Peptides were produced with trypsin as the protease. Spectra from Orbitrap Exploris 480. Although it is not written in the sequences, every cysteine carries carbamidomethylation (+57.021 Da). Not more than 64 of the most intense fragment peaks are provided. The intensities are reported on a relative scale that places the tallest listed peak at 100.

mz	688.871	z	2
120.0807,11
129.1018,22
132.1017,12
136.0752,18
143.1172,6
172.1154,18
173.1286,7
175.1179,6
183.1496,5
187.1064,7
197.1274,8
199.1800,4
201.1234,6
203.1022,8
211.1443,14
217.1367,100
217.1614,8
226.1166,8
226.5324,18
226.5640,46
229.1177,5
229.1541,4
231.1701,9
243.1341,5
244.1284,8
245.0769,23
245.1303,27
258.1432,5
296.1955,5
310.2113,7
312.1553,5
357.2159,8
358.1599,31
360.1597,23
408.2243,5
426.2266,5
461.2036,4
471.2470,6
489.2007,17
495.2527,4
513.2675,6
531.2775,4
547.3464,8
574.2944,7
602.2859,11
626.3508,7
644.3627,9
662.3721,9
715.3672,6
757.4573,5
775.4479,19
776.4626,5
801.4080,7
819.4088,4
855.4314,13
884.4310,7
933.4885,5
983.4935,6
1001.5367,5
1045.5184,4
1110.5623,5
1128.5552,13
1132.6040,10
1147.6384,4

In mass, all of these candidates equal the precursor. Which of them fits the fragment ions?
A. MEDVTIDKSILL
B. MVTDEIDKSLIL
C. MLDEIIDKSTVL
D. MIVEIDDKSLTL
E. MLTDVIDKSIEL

Answer: C

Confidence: 99%
Marked peaks: [(132.1017, "y1"), (231.1701, "y2"), (547.3464, "y5"), (662.3721, "y6"), (775.4479, "y7"), (1132.6040, "y10"), (245.1303, "b2"), (360.1597, "b3"), (489.2007, "b4"), (602.2859, "b5"), (715.3672, "b6"), (1045.5184, "b9"), (644.3627, "y6-H2O"), (757.4573, "y7-H2O"), (1128.5552, "b10-H2O"), (217.1367, "a2"), (461.2036, "a4"), (357.2159, "internal-IDK"), (358.1599, "internal-LDE"), (471.2470, "internal-LDEI")]